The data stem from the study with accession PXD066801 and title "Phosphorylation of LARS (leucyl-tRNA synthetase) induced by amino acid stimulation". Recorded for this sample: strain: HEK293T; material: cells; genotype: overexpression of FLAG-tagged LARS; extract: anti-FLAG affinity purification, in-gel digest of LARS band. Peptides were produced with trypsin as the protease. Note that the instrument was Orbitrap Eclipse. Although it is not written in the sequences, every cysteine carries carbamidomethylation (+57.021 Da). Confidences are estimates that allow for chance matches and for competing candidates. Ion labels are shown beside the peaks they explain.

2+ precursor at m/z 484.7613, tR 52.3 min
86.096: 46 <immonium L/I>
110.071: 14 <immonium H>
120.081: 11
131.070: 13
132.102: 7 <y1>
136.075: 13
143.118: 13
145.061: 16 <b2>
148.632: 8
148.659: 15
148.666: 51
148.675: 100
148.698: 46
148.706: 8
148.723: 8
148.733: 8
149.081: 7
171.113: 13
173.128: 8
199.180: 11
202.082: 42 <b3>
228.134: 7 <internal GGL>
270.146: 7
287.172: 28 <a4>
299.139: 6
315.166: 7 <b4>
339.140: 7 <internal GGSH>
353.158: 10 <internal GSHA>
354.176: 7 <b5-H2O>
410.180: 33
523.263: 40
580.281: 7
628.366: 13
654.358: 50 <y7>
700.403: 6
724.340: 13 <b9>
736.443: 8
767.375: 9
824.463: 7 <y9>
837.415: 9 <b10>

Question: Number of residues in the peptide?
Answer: Residue count: 11.

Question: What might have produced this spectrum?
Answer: SGGLGGSHALL 98%

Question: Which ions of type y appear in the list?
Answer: y1, y7 and y9.